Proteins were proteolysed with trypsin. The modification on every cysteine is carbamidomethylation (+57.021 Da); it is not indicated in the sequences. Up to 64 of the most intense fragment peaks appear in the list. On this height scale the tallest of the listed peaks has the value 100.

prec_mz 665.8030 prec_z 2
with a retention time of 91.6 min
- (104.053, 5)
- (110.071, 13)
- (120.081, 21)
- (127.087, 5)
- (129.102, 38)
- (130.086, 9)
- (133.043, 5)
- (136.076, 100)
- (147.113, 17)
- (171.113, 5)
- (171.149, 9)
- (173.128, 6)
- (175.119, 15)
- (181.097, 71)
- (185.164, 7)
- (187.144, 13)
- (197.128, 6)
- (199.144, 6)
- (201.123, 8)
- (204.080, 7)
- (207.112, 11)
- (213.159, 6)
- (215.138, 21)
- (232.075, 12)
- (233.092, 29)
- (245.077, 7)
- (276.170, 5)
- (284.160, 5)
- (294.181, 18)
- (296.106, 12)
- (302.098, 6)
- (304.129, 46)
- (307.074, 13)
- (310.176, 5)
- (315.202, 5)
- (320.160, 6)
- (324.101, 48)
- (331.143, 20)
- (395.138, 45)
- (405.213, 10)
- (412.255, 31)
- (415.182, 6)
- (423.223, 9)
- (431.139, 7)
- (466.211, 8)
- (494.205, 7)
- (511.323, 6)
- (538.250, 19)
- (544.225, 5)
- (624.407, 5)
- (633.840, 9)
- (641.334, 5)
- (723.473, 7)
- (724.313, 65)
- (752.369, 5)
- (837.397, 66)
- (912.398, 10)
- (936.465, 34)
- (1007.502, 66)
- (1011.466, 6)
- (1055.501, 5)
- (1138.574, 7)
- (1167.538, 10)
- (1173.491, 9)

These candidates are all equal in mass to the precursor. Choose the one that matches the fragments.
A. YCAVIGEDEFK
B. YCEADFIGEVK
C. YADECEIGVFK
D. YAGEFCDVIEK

The answer is A. The matched b and y ions number 12 for A, 4 for B, 3 for C and 2 for D.

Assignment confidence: 0.99
Assigned peaks: 120.081 imm(F), 129.102 y1-H2O, 130.086 y1-NH3, 133.043 imm(C(cam)), 136.076 imm(Y), 147.113 y1, 171.113 int(AV), 185.164 int(VI-CO), 204.080 int(CA-CO), 213.159 int(VI), 232.075 int(CA), 245.077 int(ED), 276.170 y2-H2O, 294.181 y2, 296.106 a2, 302.098 int(GED), 324.101 b2, 331.143 int(CAV), 395.138 b3, 405.213 y3-H2O, 415.182 int(IGED), 423.223 y3, 431.139 int(GEDE), 466.211 a4, 494.205 b4, 538.250 y4, 724.313 y6, 837.397 y7, 936.465 y8, 1007.502 y9, 1167.538 y10